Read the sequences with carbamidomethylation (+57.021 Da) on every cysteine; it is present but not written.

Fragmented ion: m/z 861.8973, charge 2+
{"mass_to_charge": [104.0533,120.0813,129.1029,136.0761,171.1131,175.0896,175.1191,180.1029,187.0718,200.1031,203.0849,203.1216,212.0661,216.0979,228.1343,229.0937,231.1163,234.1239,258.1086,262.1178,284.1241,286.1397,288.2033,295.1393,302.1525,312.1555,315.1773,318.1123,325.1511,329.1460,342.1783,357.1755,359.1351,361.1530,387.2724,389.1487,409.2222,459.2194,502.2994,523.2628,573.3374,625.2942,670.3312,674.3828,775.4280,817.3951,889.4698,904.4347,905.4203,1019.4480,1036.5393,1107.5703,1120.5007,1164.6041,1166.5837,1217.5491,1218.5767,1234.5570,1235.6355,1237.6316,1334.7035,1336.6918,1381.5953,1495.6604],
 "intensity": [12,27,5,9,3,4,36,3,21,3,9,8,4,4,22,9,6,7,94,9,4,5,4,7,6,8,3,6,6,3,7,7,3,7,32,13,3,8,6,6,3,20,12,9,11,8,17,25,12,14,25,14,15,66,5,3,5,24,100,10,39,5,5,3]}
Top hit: INNFNTDSFFNAYR
Certainty: 99%
Explained intensity: 25%; Protein: HD domain-containing protein (TPE_1934, S6A0X3); Observed mass: 1721.780 Da; Stretches of unproven order: I1-N2, A12-Y13
Peak assignments:
ion	m/z
y1+	175.1191
immonium F	120.0813
y7+	904.4347
y10+	1234.5570
b2+	228.1343
y9+	1120.5007
y8+	1019.4480
y5+	670.3312
immonium Y	136.0761
y6+	817.3951
b3+	342.1783
b3-NH3+	325.1511
y4+	523.2628
y11+	1381.5953
y12+	1495.6604
y3+	409.2222
Probably co-isolated: ADAMVAGAFNTTADVLR (2+), giving b2+ 187.0718, b3+ 258.1086, y2+ 288.2033, y3+ 387.2724, b4+ 389.1487, y4+ 502.2994, y5+ 573.3374, y6+ 674.3828, y7+ 775.4280, y8+ 889.4698, y9+ 1036.5393, y11+ 1164.6041, y12+ 1235.6355, y13+ 1334.7035

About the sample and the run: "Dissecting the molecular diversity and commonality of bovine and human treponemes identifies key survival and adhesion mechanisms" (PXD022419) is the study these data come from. Experimental condition: organism: Treponema pedis; material: cell pellet. Digestion: trypsin. The instrument used was Q Exactive.